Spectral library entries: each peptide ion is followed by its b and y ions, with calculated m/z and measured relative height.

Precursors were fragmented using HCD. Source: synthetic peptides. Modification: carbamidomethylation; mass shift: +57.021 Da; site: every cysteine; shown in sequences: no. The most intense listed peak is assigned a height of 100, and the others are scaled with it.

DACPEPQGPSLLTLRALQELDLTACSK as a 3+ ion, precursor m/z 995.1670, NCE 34
147.11 20 y1
187.07 31 b2
234.14 24 y2
347.10 100 b3
394.18 57 y3
444.15 6 b4
465.21 37 y4
566.26 39 y5
573.20 9 b5
679.34 46 y6
794.37 22 y7
859.96 13 y15++
907.46 9 y8
916.50 11 y16++
1065.09 20 y19++
1093.60 52 y20++
1206.15 88 y22++
1319.20 19 y24++

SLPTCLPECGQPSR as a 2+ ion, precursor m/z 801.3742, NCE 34
175.12 4 y1
201.12 2 b2
298.18 1 b3
359.20 10 y3
465.71 6 y8++
487.26 1 y4
522.25 1 y9++
544.28 4 y5
559.25 1 b5
701.32 5 y12++
704.31 10 y6
833.36 3 y7
930.41 100 y8
1043.49 15 y9
1203.52 14 y10
1304.57 9 y11
1401.62 8 y12

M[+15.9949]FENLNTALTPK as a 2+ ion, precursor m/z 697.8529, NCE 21
147.11 2 y1
244.17 100 y2
295.11 64 b2
345.21 92 y3
424.15 47 b3
458.30 14 y4
486.28 1 y9++
529.33 15 y5
538.20 18 b4
550.80 2 y10++
624.34 3 y11++
630.38 16 y6
651.28 41 b5
744.43 67 y7
765.32 8 b6
857.51 33 y8
866.37 6 b7
937.41 8 b8
971.55 68 y9
1050.49 28 b9
1100.59 70 y10
1151.54 35 b10
1247.66 9 y11

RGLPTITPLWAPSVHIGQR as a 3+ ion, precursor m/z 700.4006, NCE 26
175.12 5 y1
305.67 5 y5++
360.20 6 y3
370.23 6 b7++
398.72 3 y7++
418.75 9 b8++
447.25 67 y8++
473.28 3 y4
475.30 4 b9++
482.77 17 y9++
525.31 2 b5
568.33 21 b10++
575.81 13 y10++
603.85 16 b11++
610.34 13 y5
638.40 7 b6
680.88 16 y12++
709.41 3 y6
731.40 4 y13++
739.45 30 b7
796.44 6 y7
813.96 5 b15++
870.50 4 b16++
893.50 100 y8
949.58 50 b9
964.53 26 y9
1135.66 11 b10
1150.61 14 y10
1206.70 29 b11

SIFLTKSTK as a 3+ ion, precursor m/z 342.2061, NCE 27
147.11 14 y1
168.10 2 y3++
201.12 24 b2
248.16 4 y2
282.67 5 y5++
335.19 23 y3
339.21 16 y6++
348.19 2 b3
412.75 61 y7++
463.29 11 y4
469.29 4 y8++
564.34 100 y5
677.42 44 y6
824.49 7 y7

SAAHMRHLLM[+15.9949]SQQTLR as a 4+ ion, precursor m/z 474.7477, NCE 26
159.08 14 b2
175.12 24 y1
230.11 3 b3
259.16 3 y4++
288.20 19 y2
339.85 9 b9+++
367.17 3 b4
388.86 42 b10+++
389.25 77 y3
396.19 11 b7++
417.87 21 b11+++
452.73 32 b8++
460.56 13 b12+++
503.25 5 b13+++
509.27 57 b9++
517.31 100 y4
553.31 3 y9++
574.62 4 b15+++
579.97 9 y14+++
582.79 63 b10++
626.31 30 b11++
690.34 24 b12++
732.40 12 y6
754.37 4 b13++
791.37 5 b7
1017.54 3 b9